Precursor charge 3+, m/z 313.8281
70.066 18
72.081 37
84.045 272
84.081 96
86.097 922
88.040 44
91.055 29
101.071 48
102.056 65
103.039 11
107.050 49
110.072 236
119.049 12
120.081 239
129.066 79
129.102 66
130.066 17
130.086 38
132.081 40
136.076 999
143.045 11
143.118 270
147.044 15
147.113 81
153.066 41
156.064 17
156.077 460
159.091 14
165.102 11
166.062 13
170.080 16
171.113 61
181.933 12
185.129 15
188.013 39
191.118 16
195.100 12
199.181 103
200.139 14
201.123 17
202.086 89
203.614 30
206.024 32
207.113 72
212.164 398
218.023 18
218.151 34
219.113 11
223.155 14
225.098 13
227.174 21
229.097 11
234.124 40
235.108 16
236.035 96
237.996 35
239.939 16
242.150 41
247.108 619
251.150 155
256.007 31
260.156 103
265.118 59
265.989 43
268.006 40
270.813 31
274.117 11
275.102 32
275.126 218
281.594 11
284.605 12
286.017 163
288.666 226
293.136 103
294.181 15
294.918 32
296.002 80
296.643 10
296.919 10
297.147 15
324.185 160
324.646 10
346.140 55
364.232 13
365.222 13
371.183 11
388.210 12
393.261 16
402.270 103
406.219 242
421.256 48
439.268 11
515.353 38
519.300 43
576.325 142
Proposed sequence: EYAGLLHH
Est. probability: 0.99
Lower-ranked matches: none found
Modified residues: none
Chemical formula: C43H62N12O12
Monoisotopic mass: 938.4610 Da
Precursor error: +1.5 ppm
Share of listed intensity explained: 63%
Bonds covered: 7 of 7
Taxon: Homo sapiens
Labelled peaks: 156.077 y1 +H | 293.136 y2 +H | 406.219 y3 +L | 203.614 y3^2 | 519.300 y4 +L | 260.156 y4^2 | 576.325 y5 +G | 288.666 y5^2 | 324.185 y6^2 +A | 270.813 y7^3 +Y | 275.126 y2-H2O | 388.210 y3-H2O | 275.102 b2-H2O | 346.140 b3-H2O | 102.056 a1 | 265.118 a2 | 101.071 int. AG-CO | 129.066 int. AG | 143.118 int. GL-CO | 171.113 int. GL | 199.181 int. LL-CO | 207.113 int. YA-CO | 223.155 int. LH-CO | 227.174 int. LL | 235.108 int. YA | 242.150 int. AGL | 251.150 int. LH | 364.232 int. LLH | 421.256 int. GLLH | 84.045 imm. E-H2O | 86.097 imm. L/I | 110.072 imm. H | 136.076 imm. Y

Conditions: The sample was obtained from Homo sapiens. Recorded for this sample: material: peripheral blood mononuclear cell nuclear extract; treatment: none (nuclear proteome); extract: nuclear extract, FASP digest; method: label-free, SAX fractionation; fraction: SAX pH 6. Acquired with HCD fragmentation.